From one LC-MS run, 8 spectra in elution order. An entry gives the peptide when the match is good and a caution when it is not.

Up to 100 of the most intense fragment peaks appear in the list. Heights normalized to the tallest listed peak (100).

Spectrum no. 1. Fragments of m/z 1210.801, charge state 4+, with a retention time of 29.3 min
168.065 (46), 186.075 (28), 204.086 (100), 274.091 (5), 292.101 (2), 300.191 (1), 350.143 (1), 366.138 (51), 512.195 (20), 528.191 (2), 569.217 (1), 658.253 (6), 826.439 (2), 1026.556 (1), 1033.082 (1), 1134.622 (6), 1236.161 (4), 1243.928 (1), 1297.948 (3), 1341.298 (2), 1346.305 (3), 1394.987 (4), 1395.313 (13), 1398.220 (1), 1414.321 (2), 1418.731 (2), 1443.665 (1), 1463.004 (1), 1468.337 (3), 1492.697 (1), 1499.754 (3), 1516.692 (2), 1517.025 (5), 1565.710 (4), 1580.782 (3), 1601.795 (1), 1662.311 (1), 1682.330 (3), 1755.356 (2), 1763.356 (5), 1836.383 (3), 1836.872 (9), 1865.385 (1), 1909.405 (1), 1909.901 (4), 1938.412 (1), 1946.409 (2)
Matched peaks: no ion series assigned
Hits: unknown
Measured neutral mass: 4839.175 Da

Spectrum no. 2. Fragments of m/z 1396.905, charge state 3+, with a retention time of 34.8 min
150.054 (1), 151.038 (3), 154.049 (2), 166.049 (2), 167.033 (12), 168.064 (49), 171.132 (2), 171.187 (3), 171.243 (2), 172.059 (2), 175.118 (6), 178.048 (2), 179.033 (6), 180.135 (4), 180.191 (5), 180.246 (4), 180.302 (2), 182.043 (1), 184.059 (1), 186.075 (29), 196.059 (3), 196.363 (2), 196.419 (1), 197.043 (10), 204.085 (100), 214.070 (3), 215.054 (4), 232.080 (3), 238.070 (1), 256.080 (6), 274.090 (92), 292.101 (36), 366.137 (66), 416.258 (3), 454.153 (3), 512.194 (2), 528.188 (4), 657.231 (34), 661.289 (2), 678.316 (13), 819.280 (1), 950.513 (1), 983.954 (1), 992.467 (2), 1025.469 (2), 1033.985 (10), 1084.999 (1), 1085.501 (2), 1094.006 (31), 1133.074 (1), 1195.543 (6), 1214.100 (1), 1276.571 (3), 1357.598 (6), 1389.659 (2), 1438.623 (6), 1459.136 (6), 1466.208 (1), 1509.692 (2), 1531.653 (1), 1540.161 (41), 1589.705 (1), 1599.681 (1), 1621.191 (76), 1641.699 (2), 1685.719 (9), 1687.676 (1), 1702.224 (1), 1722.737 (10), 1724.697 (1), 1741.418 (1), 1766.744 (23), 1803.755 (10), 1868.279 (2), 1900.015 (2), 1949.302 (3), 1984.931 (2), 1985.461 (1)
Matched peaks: no ion series assigned
Hits: no peptide assigned
Measured neutral mass: 4187.693 Da

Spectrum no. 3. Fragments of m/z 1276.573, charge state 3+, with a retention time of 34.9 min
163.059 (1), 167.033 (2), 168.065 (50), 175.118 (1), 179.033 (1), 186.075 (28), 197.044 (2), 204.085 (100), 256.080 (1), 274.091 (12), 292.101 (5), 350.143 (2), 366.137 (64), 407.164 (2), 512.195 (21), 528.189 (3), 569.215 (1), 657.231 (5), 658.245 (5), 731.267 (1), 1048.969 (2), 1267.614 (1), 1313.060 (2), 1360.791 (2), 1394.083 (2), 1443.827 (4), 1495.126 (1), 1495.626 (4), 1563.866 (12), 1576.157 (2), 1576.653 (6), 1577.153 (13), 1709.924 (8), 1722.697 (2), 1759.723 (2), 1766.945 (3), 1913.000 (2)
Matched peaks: no ion series assigned
Hits: no peptide assigned
Measured neutral mass: 3826.697 Da

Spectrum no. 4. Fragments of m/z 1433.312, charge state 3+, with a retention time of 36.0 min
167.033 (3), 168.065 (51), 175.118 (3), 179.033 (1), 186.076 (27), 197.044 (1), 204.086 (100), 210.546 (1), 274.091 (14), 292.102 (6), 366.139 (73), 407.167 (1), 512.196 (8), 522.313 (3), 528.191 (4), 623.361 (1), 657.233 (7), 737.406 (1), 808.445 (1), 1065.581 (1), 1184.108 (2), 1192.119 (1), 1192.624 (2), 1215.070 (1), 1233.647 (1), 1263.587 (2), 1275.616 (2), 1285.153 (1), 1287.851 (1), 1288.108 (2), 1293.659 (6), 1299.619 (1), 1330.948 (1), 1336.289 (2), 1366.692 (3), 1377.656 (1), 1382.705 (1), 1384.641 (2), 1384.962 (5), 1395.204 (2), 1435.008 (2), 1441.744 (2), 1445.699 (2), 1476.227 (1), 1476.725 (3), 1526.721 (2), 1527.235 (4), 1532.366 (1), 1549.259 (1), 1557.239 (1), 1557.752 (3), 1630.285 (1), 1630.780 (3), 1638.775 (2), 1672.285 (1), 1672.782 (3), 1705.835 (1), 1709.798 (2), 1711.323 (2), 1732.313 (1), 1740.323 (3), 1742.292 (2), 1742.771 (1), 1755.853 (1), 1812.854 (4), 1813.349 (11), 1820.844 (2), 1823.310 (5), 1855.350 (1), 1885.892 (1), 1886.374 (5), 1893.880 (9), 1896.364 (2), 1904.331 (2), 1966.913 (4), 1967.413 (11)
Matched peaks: 204.086 = ox HexNAc | 366.139 = ox HexHexNAc | 168.065 = ox HexNAc-2H2O | 186.076 = ox HexNAc-H2O | 512.196 = ox HexHexNAcFuc | 1293.659 = Y1²⁺ | 528.191 = ox Hex2HexNAc | 1557.752 = Y4²⁺ isotope | 522.313 = y4 | 1366.692 = Y1+Fuc²⁺ | 175.118 = y1 | 1476.725 = Y3²⁺ isotope | 1395.204 = Y2²⁺ | 1192.624 = Y0²⁺ isotope | 1445.699 = b15-NH3 | 808.445 = y7 | 623.361 = y5 | 737.406 = y6 | 1557.239 = Y4²⁺ | 1476.227 = Y3²⁺ | 1192.119 = Y0²⁺ | 1065.581 = y10
Hits:
#1 LGLSFNSISAVDNGSLANTPHLR carrying about 1915 Da of N-glycan of unsettled composition	very likely, 90%
Measured neutral mass: 4296.914 Da

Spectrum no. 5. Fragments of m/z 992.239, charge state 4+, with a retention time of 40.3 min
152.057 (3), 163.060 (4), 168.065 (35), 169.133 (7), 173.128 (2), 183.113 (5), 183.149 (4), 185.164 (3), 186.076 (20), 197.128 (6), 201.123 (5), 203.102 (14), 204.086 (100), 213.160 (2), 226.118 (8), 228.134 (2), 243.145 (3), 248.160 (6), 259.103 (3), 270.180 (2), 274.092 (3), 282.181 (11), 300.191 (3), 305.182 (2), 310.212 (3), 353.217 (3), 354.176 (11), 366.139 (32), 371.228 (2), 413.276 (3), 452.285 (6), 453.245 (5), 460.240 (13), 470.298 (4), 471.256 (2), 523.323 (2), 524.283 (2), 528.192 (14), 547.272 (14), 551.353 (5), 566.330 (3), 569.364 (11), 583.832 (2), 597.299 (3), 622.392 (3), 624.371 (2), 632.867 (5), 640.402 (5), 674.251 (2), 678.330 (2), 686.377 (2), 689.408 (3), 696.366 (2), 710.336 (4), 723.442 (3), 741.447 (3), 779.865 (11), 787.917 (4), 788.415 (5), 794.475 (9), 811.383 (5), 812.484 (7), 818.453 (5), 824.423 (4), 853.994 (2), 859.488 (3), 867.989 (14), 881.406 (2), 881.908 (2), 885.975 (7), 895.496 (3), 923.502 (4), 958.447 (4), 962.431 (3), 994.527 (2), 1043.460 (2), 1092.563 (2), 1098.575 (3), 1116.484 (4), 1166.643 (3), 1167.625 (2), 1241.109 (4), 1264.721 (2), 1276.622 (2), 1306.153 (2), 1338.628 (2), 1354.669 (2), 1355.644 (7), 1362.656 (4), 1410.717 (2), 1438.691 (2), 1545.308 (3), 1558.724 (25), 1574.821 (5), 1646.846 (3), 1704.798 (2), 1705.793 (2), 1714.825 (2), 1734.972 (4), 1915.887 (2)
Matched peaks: 204.086 = ox HexNAc | 168.065 = ox HexNAc-2H2O | 366.139 = ox HexHexNAc | 186.076 = ox HexNAc-H2O | 528.192 = ox Hex2HexNAc | 547.272 = y5 | 460.240 = y4 | 569.364 = b6 | 354.176 = internal-PQQ | 282.181 = b3-H2O | 794.475 = b9-H2O | 226.118 = internal-PQ | 812.484 = b9 | 1355.644 = y12 | 169.133 = internal-VP-CO | 452.285 = b5-H2O | 248.160 = y2 | 197.128 = internal-VP | 453.245 = internal-PQQV | 201.123 = b2 | 640.402 = b7 | 551.353 = b6-H2O | 183.113 = b2-H2O | 811.383 = y7 | 1734.972 = b18 | 470.298 = b5 | 710.336 = y6 | 958.447 = y8 | 566.330 = internal-PQQVL | 723.442 = b8-H2O | 741.447 = b8 | 353.217 = internal-GVPV | 413.276 = b4 | 1545.308 = Y0²⁺ | 185.164 = internal-VL-CO | 259.103 = internal-SNG | 300.191 = b3 | 1646.846 = Y1²⁺ | 622.392 = b7-H2O | 213.160 = internal-VL | 1338.628 = y12-NH3 | 173.128 = a2 | 1264.721 = b13 | 678.330 = y12²⁺ | 228.134 = internal-QV | 270.180 = internal-VLG | 371.228 = internal-TVLG
Hits:
#1 VTVLGVATAPQQVLSNGVPVSNFTYSPDTK with an N-glycan of about 876 Da, composition not settled	very likely, 90%
Measured neutral mass: 3964.927 Da

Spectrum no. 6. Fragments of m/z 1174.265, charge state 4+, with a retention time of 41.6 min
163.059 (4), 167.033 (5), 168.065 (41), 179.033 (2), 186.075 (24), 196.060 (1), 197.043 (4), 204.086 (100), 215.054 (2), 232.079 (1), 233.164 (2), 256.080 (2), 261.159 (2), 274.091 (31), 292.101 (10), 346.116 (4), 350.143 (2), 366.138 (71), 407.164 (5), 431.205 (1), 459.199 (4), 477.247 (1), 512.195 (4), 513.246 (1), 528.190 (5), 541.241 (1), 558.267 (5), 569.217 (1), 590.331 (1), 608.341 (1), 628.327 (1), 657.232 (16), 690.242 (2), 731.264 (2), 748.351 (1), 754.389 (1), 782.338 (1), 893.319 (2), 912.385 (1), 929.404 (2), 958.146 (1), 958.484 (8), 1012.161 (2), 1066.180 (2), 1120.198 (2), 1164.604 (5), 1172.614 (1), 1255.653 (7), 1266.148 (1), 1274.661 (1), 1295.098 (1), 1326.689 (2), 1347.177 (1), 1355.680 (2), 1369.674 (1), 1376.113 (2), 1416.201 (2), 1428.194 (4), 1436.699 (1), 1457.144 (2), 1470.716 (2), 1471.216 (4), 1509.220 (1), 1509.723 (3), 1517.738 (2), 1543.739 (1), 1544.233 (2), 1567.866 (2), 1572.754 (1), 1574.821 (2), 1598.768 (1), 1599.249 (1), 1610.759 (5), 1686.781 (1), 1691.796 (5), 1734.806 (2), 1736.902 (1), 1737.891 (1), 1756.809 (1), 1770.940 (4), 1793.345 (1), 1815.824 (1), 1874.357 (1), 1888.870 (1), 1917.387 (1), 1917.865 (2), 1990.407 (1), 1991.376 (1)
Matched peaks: 204.086 = ox HexNAc | 366.138 = ox HexHexNAc | 168.065 = ox HexNAc-2H2O | 186.075 = ox HexNAc-H2O | 958.484 = y8 | 1255.653 = y11 | 528.190 = ox Hex2HexNAc | 1471.216 = Y1²⁺ isotope | 512.195 = ox HexHexNAcFuc | 1544.233 = Y1+Fuc²⁺ isotope | 929.404 = b8 | 1326.689 = y12 | 1470.716 = Y1²⁺ | 431.205 = y3-NH3 | 782.338 = b7 | 748.351 = y6 | 628.327 = y11²⁺ | 912.385 = b8-NH3 | 1543.739 = Y1+Fuc²⁺
Hits:
#1 NPNNDQVFPNGTLAPSIPIWGGSWR with an N-glycan of about 1956 Da, composition not settled, taking the precursor as the M+1 isotope peak	very likely, 90%
Measured neutral mass: 4693.031 Da

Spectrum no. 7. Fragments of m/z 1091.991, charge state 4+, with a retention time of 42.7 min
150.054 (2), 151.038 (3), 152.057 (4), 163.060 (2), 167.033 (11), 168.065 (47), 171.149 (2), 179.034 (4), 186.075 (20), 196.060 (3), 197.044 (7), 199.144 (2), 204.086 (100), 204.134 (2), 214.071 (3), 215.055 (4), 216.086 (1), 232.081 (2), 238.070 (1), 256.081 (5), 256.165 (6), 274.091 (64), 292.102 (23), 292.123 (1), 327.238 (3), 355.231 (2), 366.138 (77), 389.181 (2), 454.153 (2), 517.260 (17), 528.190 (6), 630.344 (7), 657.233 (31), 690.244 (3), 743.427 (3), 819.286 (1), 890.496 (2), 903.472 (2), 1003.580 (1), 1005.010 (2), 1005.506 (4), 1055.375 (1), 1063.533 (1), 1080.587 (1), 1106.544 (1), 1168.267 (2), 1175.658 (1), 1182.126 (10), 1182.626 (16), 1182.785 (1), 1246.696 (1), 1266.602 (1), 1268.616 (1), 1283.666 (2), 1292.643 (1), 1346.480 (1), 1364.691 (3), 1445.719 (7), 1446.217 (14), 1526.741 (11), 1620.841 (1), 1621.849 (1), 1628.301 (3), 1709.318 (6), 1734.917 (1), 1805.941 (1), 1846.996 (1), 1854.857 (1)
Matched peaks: 204.086 = ox HexNAc | 366.138 = ox HexHexNAc | 274.091 = ox NeuAc-H2O | 168.065 = ox HexNAc-2H2O | 657.233 = ox HexHexNAcNeuAc | 292.102 = ox NeuAc | 186.075 = ox HexNAc-H2O | 517.260 = y5 | 1182.626 = Y1²⁺ isotope | 1446.217 = Y4²⁺ isotope | 1526.741 = Y5²⁺ | 1182.126 = Y1²⁺ | 1445.719 = Y4²⁺ | 630.344 = y6 | 528.190 = ox Hex2HexNAc | 256.165 = b3 | 743.427 = y7 | 1364.691 = Y3²⁺ | 327.238 = a4 | 890.496 = y8 | 355.231 = b4 | 389.181 = internal-PYQ | 1283.666 = Y2²⁺ | 199.144 = b2 | 171.149 = a2 | 204.134 = y2 | 903.472 = y17²⁺ | 1080.587 = Y0²⁺ | 1003.580 = y9 | 1246.696 = y12 | 1175.658 = y11 | 1805.941 = y17
Hits:
#1 VVGVPYQGN(HexNAc4Hex5NeuAc2)ATALFILPSEGK	very likely, 90%
Share of listed intensity explained: 84%
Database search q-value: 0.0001
Measured neutral mass: 4363.935 Da

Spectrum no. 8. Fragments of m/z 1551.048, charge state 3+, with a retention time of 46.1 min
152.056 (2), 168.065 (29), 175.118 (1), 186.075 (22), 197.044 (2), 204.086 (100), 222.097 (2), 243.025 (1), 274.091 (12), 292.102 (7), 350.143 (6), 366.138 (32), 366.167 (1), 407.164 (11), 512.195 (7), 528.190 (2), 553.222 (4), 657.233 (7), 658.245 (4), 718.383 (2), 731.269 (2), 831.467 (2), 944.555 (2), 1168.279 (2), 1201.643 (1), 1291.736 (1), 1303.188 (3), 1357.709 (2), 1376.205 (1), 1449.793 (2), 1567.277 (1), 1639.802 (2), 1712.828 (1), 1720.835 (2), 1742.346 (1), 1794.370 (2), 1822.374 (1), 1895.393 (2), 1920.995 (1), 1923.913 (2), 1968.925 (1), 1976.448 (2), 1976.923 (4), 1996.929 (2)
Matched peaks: 204.086 = ox HexNAc | 366.138 = ox HexHexNAc | 168.065 = ox HexNAc-2H2O | 186.075 = ox HexNAc-H2O | 274.091 = ox NeuAc-H2O | 292.102 = ox NeuAc | 657.233 = ox HexHexNAcNeuAc | 512.195 = ox HexHexNAcFuc | 1303.188 = Y1²⁺ | 944.555 = y8 | 831.467 = y7 | 528.190 = ox Hex2HexNAc | 1449.793 = y13 | 718.383 = y6 | 1291.736 = y11 | 1376.205 = Y1+Fuc²⁺ | 175.118 = y1 | 1201.643 = Y0²⁺
Hits:
#1 LSLLEEPGNGTFTVILNQLTSR with an N-glycan of about 2247 Da, composition not settled, taking the precursor as the M+2 isotope peak	very likely, 90%
Measured neutral mass: 4650.122 Da

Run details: The sample was digested using trypsin. Precursor fragmentation: HCD.